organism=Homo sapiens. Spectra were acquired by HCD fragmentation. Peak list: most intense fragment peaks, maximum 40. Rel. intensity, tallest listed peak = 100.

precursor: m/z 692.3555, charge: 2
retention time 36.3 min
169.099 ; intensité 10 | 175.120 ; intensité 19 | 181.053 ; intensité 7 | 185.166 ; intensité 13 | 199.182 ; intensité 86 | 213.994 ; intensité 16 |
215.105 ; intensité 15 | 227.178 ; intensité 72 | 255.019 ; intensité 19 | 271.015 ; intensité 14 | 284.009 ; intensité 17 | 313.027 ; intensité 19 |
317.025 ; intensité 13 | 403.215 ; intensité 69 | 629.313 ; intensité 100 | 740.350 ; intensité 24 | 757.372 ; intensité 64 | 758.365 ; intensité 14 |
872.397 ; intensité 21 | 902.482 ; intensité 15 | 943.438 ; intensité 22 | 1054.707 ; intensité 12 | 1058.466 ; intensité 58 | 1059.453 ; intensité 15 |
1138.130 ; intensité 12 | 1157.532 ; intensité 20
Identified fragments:
175.12: y1
199.18: a2
215.11: int VD
227.18: b2
403.22: y3
629.31: y5
740.35: y6-NH3
757.37: y6
872.40: y7
943.44: y8
1058.47: y9
1157.53: y10
Sequence: LLVDADQPEPMR (confidence 99%)
Precursor error: +7.3 ppm | Cleavages seen: 8 of 11 | From protein: Breast carcinoma-amplified sequence 4 (BCAS4, Q8TDM0) | Residues the ladder does not order: P8-E9, P10-M11